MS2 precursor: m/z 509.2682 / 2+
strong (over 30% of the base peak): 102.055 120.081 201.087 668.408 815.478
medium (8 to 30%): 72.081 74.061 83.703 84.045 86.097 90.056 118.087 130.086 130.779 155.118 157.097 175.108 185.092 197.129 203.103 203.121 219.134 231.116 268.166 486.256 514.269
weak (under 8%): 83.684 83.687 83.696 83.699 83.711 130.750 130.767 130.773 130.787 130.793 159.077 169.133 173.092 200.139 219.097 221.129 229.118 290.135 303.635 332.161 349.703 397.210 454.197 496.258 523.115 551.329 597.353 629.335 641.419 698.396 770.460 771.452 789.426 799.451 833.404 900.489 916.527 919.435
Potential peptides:
* VMLSTPVAEA [99%]
Mods: none; Monoisotopic mass: 1016.5212 Da; Share of listed intensity explained: 33%; Cleavages seen: 6 of 9; Species: Homo sapiens; Measured neutral mass: 1016.522 Da; Residues whose order the peaks leave open: V1-M2, L3-T5
Marked peaks:
72.081,V immonium
74.061,T immonium
84.045,E-18 immonium
86.097,L/I immonium
90.056,y1
102.055,E immonium
201.087,y2-18
203.121,a2
219.097,y2
231.116,b2
268.166,int(PVA)
290.135,y3
397.210,int(PVAE)
486.256,y5
514.269,b5-18
629.335,b6
Probable co-eluting peptide: TTFPRPVTV [z=2] - y1 118.087, b2 203.103, y2 219.134, y6 668.408, b7 799.451, y7 815.478, b8 900.489, y8 916.527

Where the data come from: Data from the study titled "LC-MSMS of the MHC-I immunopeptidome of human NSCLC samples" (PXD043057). organism=Homo sapiens. Conditions of this sample: material: lung tumor tissue; clinical group: non-small cell lung carcinoma; extract: MHC class I immunoprecipitation (W6/32), eluted peptides. Protease treatment was omitted before the peptides were measured. Data acquired on orbitrap.